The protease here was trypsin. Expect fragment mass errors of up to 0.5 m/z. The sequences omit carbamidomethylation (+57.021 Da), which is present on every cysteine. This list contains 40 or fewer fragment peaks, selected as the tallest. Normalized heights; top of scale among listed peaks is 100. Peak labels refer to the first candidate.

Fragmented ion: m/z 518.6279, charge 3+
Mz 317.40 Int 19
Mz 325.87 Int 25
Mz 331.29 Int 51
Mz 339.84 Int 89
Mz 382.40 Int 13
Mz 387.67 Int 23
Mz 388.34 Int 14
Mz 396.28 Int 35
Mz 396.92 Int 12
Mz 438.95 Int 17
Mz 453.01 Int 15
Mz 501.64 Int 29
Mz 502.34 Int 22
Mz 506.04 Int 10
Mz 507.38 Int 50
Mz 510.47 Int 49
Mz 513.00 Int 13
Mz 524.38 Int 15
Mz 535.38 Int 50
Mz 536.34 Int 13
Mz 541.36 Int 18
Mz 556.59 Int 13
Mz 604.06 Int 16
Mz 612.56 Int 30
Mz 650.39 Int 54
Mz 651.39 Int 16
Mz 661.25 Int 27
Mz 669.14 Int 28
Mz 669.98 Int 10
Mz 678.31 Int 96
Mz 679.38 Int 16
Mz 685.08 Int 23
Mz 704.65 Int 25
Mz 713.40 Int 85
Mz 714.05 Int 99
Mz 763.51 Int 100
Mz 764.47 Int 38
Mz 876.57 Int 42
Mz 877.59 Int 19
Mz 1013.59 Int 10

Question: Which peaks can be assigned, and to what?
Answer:
331.29 → y3
388.34 → y4
535.38 → y5
650.39 → y6
325.87 → y6++
763.51 → y7
382.40 → y7++
876.57 → y8
438.95 → y8++
1013.59 → y9
507.38 → y9++
713.40 → y13++
541.36 → b5
339.84 → b6++
396.28 → b7++
453.01 → b8++
510.47 → b9++
612.56 → b11++
524.38 → b5-NH3
669.14 → b12++ or y12-H2O++
678.31 → y12++ or b6
704.65 → b13++ or y13-H2O++
513.00 → p-H2O+++
536.34 → y5 iso1
651.39 → y6 iso1
764.47 → y7 iso1
877.59 → y8 iso1

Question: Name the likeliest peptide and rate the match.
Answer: KANQVHIIDFGLAK
Match confidence: near certain

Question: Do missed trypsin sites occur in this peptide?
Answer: Missed sites: 1, after K1.